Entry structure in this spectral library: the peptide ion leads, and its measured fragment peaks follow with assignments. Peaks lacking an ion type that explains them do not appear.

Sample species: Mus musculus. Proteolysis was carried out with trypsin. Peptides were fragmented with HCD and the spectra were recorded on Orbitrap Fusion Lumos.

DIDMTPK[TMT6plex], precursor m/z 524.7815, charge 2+
201.123,58 [a2]
219.080,10 [int. DM-CO]
229.118,18 [b2]
230.170,17 [tag ion]
233.095,2 [int. MT]
247.075,6 [int. DM]
326.135,2 [b3-H2O]
330.112,3 [int. DMT-H2O]
344.145,26 [b3]
348.123,4 [int. DMT]
376.276,26 [y1]
473.329,100 [y2]
556.366,3 [y3-H2O]
574.376,14 [y3]
687.405,2 [y4-H2O]
705.417,7 [y4]
802.432,2 [y5-H2O]
820.443,10 [y5]
How sure: 0.99

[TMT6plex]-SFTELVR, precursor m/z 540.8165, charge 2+
158.093,9 [y1-NH3]
175.119,53 [y1]
215.139,9 [int. EL-CO]
230.170,25 [tag ion]
243.134,7 [int. EL]
257.161,8 [y2-NH3]
317.203,10 [b1]
370.246,4 [y3-NH3]
387.272,15 [y3]
464.271,12 [b2]
516.315,4 [y4]
531.811,6 [prec-H2O 2+]
547.308,8 [b3-H2O]
565.319,20 [b3]
617.362,6 [y5]
666.366,18 [a4]
676.350,9 [b4-H2O]
694.361,100 [b4]
764.430,13 [y6]
779.450,12 [a5]
807.445,53 [b5]
906.513,6 [b6]
How sure: 0.99